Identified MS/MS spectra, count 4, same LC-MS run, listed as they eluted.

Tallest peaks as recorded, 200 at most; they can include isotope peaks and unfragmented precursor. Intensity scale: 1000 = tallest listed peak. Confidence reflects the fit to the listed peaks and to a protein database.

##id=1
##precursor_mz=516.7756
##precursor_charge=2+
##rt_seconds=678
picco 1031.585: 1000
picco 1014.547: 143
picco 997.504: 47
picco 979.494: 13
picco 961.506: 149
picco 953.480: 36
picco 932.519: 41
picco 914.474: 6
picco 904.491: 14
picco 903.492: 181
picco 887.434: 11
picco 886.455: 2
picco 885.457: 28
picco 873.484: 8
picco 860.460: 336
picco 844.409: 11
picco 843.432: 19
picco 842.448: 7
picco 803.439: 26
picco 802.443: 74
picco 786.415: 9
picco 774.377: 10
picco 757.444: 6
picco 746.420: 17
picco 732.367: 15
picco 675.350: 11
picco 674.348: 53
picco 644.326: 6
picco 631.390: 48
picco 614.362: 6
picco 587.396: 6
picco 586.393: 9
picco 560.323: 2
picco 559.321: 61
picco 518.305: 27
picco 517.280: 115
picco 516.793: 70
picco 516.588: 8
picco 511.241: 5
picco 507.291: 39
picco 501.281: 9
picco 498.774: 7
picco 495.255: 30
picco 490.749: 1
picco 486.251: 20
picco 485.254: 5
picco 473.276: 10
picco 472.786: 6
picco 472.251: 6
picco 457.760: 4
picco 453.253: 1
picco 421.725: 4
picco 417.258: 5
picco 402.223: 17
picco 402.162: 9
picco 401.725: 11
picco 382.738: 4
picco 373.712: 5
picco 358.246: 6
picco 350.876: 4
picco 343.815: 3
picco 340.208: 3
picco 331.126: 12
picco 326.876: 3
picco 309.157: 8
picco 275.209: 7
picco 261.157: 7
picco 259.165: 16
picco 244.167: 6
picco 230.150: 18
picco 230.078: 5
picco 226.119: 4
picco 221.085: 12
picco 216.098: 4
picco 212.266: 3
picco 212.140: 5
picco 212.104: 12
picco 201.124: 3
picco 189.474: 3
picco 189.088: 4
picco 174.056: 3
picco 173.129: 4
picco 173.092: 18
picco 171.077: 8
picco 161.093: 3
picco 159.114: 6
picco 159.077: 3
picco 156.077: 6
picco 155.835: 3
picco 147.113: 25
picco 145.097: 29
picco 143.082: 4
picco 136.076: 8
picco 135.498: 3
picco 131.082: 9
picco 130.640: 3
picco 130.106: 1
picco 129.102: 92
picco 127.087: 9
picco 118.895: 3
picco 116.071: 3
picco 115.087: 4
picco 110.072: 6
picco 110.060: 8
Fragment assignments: 129.10 -> y1-H2O, 130.11 -> y1-H2O 13C, 145.10 -> a2, 147.11 -> y1, 173.09 -> b2, 212.10 -> b3-H2O, 216.10 -> int(TGG), 230.08 -> int(GGD), 261.16 -> y2, 331.13 -> int(TGGD), 373.71 -> y6^2, 402.16 -> b5, 402.22 -> y7^2, 417.26 -> y3, 421.73 -> y8-H2O^2, 472.25 -> y9-H2O^2, 501.28 -> y4-NH3, 614.36 -> y5-NH3, 631.39 -> y5, 746.42 -> y6, 786.42 -> y7-NH3, 842.45 -> y8-H2O, 843.43 -> y8-NH3, 860.46 -> y8, 961.51 -> y9
ID: ATGGDITRNK (confidence 99%)
Chemical formula: C41H73N15O16; Taxon: Homo sapiens

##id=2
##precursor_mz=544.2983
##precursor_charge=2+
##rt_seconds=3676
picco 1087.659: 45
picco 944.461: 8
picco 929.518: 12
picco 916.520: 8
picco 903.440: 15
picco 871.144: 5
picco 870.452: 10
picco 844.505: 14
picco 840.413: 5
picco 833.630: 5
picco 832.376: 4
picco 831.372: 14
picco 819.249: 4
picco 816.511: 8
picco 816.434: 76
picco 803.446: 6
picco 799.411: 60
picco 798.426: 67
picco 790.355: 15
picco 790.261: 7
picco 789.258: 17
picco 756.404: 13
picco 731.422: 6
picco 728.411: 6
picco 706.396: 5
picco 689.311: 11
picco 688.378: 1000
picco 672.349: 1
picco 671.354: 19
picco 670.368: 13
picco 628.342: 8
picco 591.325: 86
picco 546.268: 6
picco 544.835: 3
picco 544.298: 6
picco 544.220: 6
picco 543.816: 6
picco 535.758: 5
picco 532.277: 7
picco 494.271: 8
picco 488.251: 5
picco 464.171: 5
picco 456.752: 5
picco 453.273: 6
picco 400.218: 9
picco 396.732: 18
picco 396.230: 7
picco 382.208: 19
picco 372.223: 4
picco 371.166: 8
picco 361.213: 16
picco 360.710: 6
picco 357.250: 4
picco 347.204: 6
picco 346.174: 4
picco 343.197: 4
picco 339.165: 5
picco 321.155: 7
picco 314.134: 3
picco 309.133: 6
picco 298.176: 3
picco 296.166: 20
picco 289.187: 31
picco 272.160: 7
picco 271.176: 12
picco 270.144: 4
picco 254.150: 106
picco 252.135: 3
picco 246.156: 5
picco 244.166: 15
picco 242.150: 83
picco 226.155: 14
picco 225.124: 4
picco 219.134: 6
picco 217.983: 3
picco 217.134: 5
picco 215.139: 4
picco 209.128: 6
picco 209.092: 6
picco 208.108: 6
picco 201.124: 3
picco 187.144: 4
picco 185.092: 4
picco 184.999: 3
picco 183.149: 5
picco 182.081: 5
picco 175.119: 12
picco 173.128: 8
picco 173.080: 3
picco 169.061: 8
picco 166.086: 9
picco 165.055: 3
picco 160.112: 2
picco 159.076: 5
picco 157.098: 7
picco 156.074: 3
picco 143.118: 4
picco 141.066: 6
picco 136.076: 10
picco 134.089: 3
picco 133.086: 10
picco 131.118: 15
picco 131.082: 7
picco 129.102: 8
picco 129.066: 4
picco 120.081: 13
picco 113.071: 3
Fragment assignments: 120.08 -> immonium F, 131.08 -> a2, 141.07 -> b2-H2O, 159.08 -> b2, 175.12 -> y1, 187.14 -> int(TL-CO), 215.14 -> int(TL), 242.15 -> int(LQ), 244.17 -> a3, 246.16 -> y2, 254.15 -> b3-H2O, 272.16 -> b3, 296.17 -> y5^2, 343.20 -> int(TLQ), 346.17 -> int(PFT), 347.20 -> y3, 372.22 -> a4, 382.21 -> b4-H2O, 400.22 -> b4, 456.75 -> y8-NH3^2, 494.27 -> y4, 544.30 -> prec^2, 591.33 -> y5, 670.37 -> y6-H2O, 671.35 -> y6-NH3, 688.38 -> y6, 798.43 -> y7-H2O, 799.41 -> y7-NH3, 816.43 -> y7, 929.52 -> y8
ID: GTLQPPFTAR (confidence 99%)
Chemical formula: C49H78N14O14; Taxon: Homo sapiens

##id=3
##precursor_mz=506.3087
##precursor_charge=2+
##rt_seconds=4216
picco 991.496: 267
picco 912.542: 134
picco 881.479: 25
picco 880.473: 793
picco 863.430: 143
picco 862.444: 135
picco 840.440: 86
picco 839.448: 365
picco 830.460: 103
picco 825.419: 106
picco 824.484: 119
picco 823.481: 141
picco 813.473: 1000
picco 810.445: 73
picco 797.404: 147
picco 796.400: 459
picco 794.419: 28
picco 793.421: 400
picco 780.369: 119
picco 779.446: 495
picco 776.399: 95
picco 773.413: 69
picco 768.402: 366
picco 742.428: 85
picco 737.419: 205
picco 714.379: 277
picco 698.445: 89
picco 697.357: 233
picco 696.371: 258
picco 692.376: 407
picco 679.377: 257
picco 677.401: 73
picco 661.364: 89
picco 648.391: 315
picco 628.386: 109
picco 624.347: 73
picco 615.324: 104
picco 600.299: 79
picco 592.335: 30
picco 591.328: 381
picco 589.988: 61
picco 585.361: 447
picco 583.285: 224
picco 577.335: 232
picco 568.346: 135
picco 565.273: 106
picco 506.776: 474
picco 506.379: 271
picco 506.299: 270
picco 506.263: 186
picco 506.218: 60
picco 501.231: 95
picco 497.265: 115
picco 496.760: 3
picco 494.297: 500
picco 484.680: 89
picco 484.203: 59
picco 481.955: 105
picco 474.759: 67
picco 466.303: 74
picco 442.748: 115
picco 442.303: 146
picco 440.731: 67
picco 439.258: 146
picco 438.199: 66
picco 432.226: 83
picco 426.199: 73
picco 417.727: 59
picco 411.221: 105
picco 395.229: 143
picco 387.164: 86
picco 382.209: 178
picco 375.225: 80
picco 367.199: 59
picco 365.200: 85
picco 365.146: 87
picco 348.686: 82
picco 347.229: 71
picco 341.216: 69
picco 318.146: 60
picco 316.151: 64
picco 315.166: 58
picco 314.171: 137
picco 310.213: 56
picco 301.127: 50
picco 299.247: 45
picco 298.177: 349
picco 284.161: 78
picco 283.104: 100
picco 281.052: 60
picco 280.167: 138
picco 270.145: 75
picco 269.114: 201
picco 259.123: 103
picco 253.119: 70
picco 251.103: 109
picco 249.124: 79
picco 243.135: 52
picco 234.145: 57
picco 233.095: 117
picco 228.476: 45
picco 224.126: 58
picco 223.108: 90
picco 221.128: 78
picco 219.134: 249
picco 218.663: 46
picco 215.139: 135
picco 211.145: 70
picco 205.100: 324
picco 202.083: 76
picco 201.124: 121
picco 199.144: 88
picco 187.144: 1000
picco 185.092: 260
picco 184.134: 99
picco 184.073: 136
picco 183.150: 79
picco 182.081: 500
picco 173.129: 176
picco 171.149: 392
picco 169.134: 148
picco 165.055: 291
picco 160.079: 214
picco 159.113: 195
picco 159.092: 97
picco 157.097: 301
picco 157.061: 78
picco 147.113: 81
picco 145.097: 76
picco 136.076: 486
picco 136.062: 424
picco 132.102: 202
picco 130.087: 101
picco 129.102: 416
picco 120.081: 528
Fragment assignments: 129.10 -> y1-H2O, 130.09 -> y1-NH3, 147.11 -> y1, 171.15 -> a2, 199.14 -> b2, 314.17 -> b3, 341.22 -> y6-NH3^2, 375.23 -> y3, 585.36 -> y5, 698.45 -> y6, 813.47 -> y7, 912.54 -> y8
ID: VVDIPIVEK (confidence 90%)
Chemical formula: C47H82N10O14; Taxon: Homo sapiens

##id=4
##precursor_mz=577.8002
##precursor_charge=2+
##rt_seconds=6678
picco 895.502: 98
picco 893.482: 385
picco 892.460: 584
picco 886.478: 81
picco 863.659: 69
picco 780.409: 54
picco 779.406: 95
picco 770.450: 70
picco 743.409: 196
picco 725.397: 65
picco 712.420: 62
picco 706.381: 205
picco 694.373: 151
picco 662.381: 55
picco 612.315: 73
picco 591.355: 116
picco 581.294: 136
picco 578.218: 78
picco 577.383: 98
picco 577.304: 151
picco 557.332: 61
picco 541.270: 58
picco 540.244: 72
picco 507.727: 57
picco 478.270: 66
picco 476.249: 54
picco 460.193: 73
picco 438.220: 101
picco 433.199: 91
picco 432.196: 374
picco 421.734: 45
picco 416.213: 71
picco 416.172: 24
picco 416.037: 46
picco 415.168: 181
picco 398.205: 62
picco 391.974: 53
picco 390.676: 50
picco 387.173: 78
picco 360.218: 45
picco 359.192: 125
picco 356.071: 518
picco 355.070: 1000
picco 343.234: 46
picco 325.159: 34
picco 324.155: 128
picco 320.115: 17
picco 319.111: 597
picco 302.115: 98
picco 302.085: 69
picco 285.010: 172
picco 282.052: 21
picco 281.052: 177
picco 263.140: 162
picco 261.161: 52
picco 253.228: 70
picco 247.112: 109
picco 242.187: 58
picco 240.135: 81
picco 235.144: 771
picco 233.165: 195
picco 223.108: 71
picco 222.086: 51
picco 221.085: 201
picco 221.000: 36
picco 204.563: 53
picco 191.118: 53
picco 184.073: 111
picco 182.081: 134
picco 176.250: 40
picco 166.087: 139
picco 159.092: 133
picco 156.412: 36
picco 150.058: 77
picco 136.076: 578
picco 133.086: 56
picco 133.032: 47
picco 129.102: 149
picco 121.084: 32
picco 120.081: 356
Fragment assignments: 136.08 -> immonium Y, 150.06 -> y1, 159.09 -> immonium W, 235.14 -> a2, 263.14 -> b2, 438.22 -> b7-NH3^2, 478.27 -> y4, 591.36 -> y5, 706.38 -> y6, 892.46 -> b7
ID: YVWDIKSIM (confidence 99%)
Chemical formula: C55H83N11O14S; Taxon: Homo sapiens

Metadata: This sample is of Homo sapiens origin. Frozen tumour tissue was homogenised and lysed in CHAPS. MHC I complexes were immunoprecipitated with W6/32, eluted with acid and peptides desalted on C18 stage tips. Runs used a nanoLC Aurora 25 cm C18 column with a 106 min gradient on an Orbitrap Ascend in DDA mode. The sample: material: primary tumor tissue (colon); clinical group: colorectal adenocarcinoma; extract: HLA class I peptides (W6/32 immunoprecipitation). These are peptides measured without any protease digest. For these measurements the instrument was Orbitrap Ascend.